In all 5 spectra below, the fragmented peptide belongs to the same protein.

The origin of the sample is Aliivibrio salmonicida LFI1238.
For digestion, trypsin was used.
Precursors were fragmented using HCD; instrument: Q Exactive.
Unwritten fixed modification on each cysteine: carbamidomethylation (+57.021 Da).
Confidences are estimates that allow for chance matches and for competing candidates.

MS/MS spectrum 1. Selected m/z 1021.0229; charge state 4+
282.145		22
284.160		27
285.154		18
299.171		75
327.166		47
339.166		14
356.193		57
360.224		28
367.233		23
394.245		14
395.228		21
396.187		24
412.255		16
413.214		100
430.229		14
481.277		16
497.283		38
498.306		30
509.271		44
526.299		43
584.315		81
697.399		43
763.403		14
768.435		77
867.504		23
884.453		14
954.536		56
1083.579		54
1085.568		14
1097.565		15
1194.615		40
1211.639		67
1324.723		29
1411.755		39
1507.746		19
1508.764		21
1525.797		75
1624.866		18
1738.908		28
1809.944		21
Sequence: NIQGIISTLQAQSEKANDNM[Oxidation]VANVNSIQESVALSHNVK
Probability correct: 99%
Ions assigned: 360.224 = y3+, 497.283 = y4+, 584.315 = y5+, 697.399 = y6+, 768.435 = y7+, 867.504 = y8+, 954.536 = y9+, 1083.579 = y10+, 1211.639 = y11+, 1324.723 = y12+, 1411.755 = y13+, 1525.797 = y14+, 763.403 = y14++, 509.271 = y14+++, 1624.866 = y15+, 1738.908 = y16+, 1809.944 = y17+, 356.193 = b3+, 413.214 = b4+, 526.299 = b5+, 1194.615 = y11-NH3+, 1508.764 = y14-NH3+, 339.166 = b3-NH3+, 396.187 = b4-NH3+, 498.306 = a5+, 285.154 = int(VAN), 299.171 = int(IQG), 412.255 = int(IQGI), 430.229 = int(STLQ)

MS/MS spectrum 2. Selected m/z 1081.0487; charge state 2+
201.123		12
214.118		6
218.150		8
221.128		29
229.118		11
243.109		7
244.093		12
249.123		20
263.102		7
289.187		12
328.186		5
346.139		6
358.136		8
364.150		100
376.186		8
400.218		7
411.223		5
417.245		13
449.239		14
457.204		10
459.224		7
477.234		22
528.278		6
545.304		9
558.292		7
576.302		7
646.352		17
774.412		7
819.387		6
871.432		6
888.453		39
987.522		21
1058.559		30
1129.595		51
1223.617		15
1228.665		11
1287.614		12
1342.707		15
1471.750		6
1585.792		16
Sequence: TFDLVNENVAAVNQTQQAAK
Probability correct: 99%
Ions assigned: 218.150 = y2+, 289.187 = y3+, 417.245 = y4+, 545.304 = y5+, 646.352 = y6+, 774.412 = y7+, 888.453 = y8+, 987.522 = y9+, 1058.559 = y10+, 1129.595 = y11+, 1228.665 = y12+, 1342.707 = y13+, 1471.750 = y14+, 1585.792 = y15+, 249.123 = b2+, 364.150 = b3+, 477.234 = b4+, 576.302 = b5+, 819.387 = b7+, 201.123 = y2-NH3+, 400.218 = y4-NH3+, 528.278 = y5-NH3+, 871.432 = y8-NH3+, 346.139 = b3-H2O+, 459.224 = b4-H2O+, 558.292 = b5-H2O+, 221.128 = a2+, 449.239 = a4+, 214.118 = int(VN), 229.118 = int(DL), 243.109 = int(NQ), 244.093 = int(NE), 263.102 = int(FD), 328.186 = int(DLV), 358.136 = int(NEN), 376.186 = int(FDL), 457.204 = int(VNEN)

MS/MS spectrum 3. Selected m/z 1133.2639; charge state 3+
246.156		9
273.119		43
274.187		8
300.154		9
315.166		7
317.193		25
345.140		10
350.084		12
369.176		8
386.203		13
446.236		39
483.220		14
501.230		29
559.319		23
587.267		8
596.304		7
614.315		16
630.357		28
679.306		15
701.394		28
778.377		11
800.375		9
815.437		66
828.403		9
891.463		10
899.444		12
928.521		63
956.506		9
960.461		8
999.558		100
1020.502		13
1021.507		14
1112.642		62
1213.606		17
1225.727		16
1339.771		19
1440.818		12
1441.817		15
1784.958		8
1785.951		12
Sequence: NSAIDIGEVTNVISSISEQTNLLALNAAIEAAR
Probability correct: 99%
Ions assigned: 246.156 = y2+, 317.193 = y3+, 446.236 = y4+, 559.319 = y5+, 630.357 = y6+, 701.394 = y7+, 815.437 = y8+, 928.521 = y9+, 999.558 = y10+, 1112.642 = y11+, 1225.727 = y12+, 1339.771 = y13+, 1440.818 = y14+, 1784.958 = y17+, 273.119 = b3+, 386.203 = b4+, 501.230 = b5+, 614.315 = b6+, 800.375 = b8+, 899.444 = b9+, 1213.606 = b12+, 369.176 = b4-NH3+, 483.220 = b5-H2O+, 596.304 = b6-H2O+, 300.154 = int(AID), 315.166 = int(VTN), 345.140 = int(SEQ), 1441.817 = y14+ isotope, 1785.951 = y17+ isotope

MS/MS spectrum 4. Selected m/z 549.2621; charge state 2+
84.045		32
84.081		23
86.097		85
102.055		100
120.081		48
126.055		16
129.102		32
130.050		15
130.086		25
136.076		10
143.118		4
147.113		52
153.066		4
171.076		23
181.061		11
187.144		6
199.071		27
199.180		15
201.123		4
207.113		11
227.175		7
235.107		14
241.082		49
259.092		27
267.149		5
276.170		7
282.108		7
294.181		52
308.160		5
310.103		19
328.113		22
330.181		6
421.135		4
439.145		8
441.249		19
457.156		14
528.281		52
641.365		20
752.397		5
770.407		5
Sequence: [Gln->pyro-Glu]-QSEELSFFK
Probability correct: 99%
Ions assigned: 147.113 = y1+, 294.181 = y2+, 441.249 = y3+, 528.281 = y4+, 641.365 = y5+, 770.407 = y6+, 199.071 = b2+, 328.113 = b3+, 457.156 = b4+, 129.102 = y1-H2O+, 130.086 = y1-NH3+, 276.170 = y2-H2O+, 752.397 = y6-H2O+, 181.061 = b2-H2O+, 310.103 = b3-H2O+, 439.145 = b4-H2O+, 84.045 = a1+, 171.076 = a2+, 201.123 = int(LS), 207.113 = int(SF-CO), 235.107 = int(SF), 241.082 = int(EE-H2O), 259.092 = int(EE), 84.081 = K-NH3 immonium, 86.097 = L/I immonium, 102.055 = E immonium, 120.081 = F immonium

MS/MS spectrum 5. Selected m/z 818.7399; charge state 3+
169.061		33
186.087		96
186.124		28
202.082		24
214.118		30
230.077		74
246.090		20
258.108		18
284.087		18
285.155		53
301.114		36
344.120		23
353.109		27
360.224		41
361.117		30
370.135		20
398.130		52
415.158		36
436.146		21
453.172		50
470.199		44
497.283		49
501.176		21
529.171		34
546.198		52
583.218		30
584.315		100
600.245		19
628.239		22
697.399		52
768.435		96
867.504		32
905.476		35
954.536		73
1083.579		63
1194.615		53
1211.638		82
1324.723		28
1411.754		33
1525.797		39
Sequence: ANDNMVANVNSIQESVALSHNVK
Probability correct: 99%
Ions assigned: 360.224 = y3+, 497.283 = y4+, 584.315 = y5+, 697.399 = y6+, 768.435 = y7+, 867.504 = y8+, 954.536 = y9+, 1083.579 = y10+, 1211.638 = y11+, 1324.723 = y12+, 1411.754 = y13+, 1525.797 = y14+, 905.476 = y17++, 186.087 = b2+, 301.114 = b3+, 415.158 = b4+, 546.198 = b5+, 1194.615 = y11-NH3+, 169.061 = b2-NH3+, 284.087 = b3-NH3+, 398.130 = b4-NH3+, 529.171 = b5-NH3+, 628.239 = b6-NH3+, 186.124 = int(NV-CO), 202.082 = int(NS), 214.118 = int(NV), 230.077 = int(ND), 246.090 = int(NM), 258.108 = int(QE), 285.155 = int(VAN), 344.120 = int(NDN), 361.117 = int(DNM)

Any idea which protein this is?
Methyl-accepting chemotaxis protein (VSAL_II0170, B6EQF2).

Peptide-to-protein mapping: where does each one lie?
NSAIDIGEVTNVISSISEQTNLLALNAAIEAAR (367-399), NIQGIISTLQAQSEKANDNMVANVNSIQESVALSHNVK (427-464), ANDNMVANVNSIQESVALSHNVK (442-464), TFDLVNENVAAVNQTQQAAK (505-524), QSEELSFFK (533-541).

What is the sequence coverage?
A total of 100 of 543 residues (18%).